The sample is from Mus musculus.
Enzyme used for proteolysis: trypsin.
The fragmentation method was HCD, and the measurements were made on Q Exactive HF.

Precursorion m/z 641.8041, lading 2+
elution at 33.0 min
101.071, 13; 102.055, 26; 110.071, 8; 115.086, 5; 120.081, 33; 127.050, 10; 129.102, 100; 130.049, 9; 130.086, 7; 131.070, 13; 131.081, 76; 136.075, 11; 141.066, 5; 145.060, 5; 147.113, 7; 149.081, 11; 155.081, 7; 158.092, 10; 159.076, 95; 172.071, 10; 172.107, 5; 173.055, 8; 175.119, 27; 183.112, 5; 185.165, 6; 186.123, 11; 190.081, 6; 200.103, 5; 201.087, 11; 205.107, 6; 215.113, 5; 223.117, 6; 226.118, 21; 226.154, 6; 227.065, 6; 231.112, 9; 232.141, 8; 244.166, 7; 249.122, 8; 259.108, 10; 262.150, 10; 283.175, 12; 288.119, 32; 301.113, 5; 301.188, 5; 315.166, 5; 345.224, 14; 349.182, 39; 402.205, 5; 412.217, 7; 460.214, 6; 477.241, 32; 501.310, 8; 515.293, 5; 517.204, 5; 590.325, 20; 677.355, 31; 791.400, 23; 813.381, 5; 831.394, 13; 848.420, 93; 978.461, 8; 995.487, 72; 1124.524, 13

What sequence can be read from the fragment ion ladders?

The precursor at m/z 641.8041, charge 2+, has a neutral mass of 1281.594 Da.

y ions read from the C-terminal end; the starting point is water plus a proton (19.018):
y1 175.119: +156.101 = R
y2 262.150: +87.031 = S
y3 349.182: +87.032 = S
y4 477.241: +128.059 = Q
y5 590.325: +113.084 = L/I
y6 677.355: +87.030 = S
y7 791.400: +114.045 = N
y8 848.420: +57.020 = G
y9 995.487: +147.067 = F
y10 1124.524: +129.037 = E
Subtract the last y ion from the whole peptide (MH+): 158.08 = a gap consistent with A + S, or G + T

b ladder, read from the N-terminal end, beginning with a proton (1.007):
b2 159.076: +158.069 = a gap consistent with A + S, or G + T
b3 288.119: +129.043 = E

What the steps support is [158.069 Da]EFGNSLQSSR; they leave the rest open. I and L are not distinguished.

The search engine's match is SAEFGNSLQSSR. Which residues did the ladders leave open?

158.069 = SA (calculated 158.069)
Its calculated mass is 1281.595 Da, and the precursor gives 1281.594.

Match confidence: very high
Assigned peaks: 175.119 (y(1)), 262.150 (y(2)), 349.182 (y(3)), 477.241 (y(4)), 590.325 (y(5)), 677.355 (y(6)), 791.400 (y(7)), 848.420 (y(8)), 995.487 (y(9)), 1124.524 (y(10)), 159.076 (b(2)), 288.119 (b(3)), 158.092 (y(1)-NH3), 460.214 (y(4)-NH3), 831.394 (y(8)-NH3), 978.461 (y(9)-NH3), 141.066 (b(2)-H2O), 131.081 (a(2)), 172.071 (internal GN), 201.087 (internal AE), 315.166 (internal NSL), 101.071 (imm Q), 102.055 (imm E), 120.081 (imm F)